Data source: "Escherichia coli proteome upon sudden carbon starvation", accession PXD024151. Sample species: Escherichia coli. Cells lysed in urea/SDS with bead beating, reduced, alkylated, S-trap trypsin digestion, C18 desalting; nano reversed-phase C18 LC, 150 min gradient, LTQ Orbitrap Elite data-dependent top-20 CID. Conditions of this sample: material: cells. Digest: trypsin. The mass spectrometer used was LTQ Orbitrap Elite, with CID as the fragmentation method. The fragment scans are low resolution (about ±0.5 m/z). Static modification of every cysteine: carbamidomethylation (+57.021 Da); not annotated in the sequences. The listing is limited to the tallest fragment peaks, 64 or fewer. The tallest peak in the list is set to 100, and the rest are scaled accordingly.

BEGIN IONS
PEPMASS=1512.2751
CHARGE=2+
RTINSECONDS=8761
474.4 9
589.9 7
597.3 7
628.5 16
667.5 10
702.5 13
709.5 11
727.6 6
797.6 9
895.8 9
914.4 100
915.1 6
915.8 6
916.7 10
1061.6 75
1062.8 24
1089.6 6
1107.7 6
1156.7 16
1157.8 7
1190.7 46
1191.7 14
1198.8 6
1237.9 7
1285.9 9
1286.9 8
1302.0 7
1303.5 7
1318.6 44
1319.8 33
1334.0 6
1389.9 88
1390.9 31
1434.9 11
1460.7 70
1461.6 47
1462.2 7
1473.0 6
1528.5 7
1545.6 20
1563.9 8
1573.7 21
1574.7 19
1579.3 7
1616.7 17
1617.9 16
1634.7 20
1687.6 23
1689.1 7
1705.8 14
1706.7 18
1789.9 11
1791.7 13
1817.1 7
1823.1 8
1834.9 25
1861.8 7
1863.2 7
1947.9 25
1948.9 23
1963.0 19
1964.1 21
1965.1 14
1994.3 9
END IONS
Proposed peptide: VIVSEAGASVYSASELAAQEFPDLDVSLR
Est. probability: 90%
Close rivals: none
Modified residues: none; Formula: C133H211N33O47; Precursor mass error: +7.3 ppm; Explained intensity: 74%; Cleavages seen: 12 of 28; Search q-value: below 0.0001; From protein: Protein YhgF (yhgF, P46837); Location: 413-441; Species: Escherichia coli
Peak assignments:
  474.4 y4
  702.5 y6
  914.4 y8
  1061.6 y9
  1190.7 y10
  1318.6 y11
  1389.9 y12
  1460.7 y13
  1573.7 y14
  1789.9 y16
  895.8 y16++
  1947.9 y18
  727.6 b8
  1563.9 b16
  1634.7 b17
  1705.8 b18
  1963.0 b20
  709.5 b8-H2O
  1303.5 b14-H2O
  1616.7 b17-H2O
  1817.1 b19-NH3
  628.5 a7
  1062.8 y9 isotope
  1191.7 y10 isotope
  1319.8 y11 isotope
  1390.9 y12 isotope
  1461.6 y13 isotope
  1574.7 y14 isotope
  1617.9 b17-H2O isotope
  1706.7 b18 isotope
  1948.9 y18 isotope
  1964.1 b20 isotope